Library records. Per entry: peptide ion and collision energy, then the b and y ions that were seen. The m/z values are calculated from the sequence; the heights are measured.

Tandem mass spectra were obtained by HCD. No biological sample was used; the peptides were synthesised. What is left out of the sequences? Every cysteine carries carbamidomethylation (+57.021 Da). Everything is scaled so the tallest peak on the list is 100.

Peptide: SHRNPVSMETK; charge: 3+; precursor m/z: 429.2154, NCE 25
147.113; 12 = y1+
191.103; 1 = b3++
225.098; 9 = b2+
248.125; 15 = b4++
248.160; 38 = y2+
296.651; 48 = b5++
298.141; 1 = y5++
346.185; 44 = b6++
377.203; 4 = y3+
381.199; 6 = b3+
389.701; 11 = b7++
396.202; 10 = y7++
455.222; 9 = b8++
495.242; 28 = b4+
508.244; 6 = y4+
519.743; 28 = b9++
531.274; 20 = y9++
570.267; 5 = b10++
592.295; 2 = b5+
595.276; 100 = y5+
599.803; 5 = y10++
691.363; 6 = b6+
694.344; 5 = y6+
778.395; 3 = b7+
791.397; 3 = y7+
909.436; 2 = b8+

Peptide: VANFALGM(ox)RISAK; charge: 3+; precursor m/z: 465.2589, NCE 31
147.113; 21 = y1+
171.113; 58 = b2+
218.150; 12 = y2+
285.156; 12 = b3+
287.687; 1 = y5++
305.182; 12 = y3+
361.205; 1 = y6++
389.716; 11 = y7++
418.266; 3 = y4+
432.224; 2 = b4+
446.258; 35 = y8++
481.776; 51 = y9++
503.261; 1 = b5+
545.297; 1 = b10++
555.310; 51 = y10++
612.332; 92 = y11++
616.345; 26 = b6+
647.850; 100 = y12++
721.403; 4 = y6+
778.424; 48 = y7+
891.508; 32 = y8+
962.545; 27 = y9+
1109.614; 3 = y10+

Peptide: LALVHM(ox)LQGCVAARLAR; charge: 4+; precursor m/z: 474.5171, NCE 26
175.119; 2 = y1+
185.128; 20 = b2+
267.674; 1 = b5++
298.213; 2 = b3+
329.211; 1 = y6++
341.191; 1 = b6++
359.240; 1 = y3+
378.746; 1 = y7++
458.761; 2 = y8++
487.272; 16 = y9++
500.263; 45 = y13+++
533.285; 23 = y14+++
551.301; 13 = y10++
570.980; 90 = y15+++
594.659; 100 = y16+++
607.843; 14 = y11++
681.361; 16 = y12++
749.890; 12 = y13++
794.459; 1 = b7+
799.424; 2 = y14++

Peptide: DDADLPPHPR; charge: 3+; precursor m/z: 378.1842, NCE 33
175.119; 56 = y1+
205.119; 11 = y3++
231.061; 35 = b2+
253.645; 36 = y4++
272.172; 46 = y2+
302.098; 3 = b3+
302.172; 96 = y5++
409.231; 25 = y3+
506.283; 100 = y4+
603.336; 78 = y5+
716.420; 5 = y6+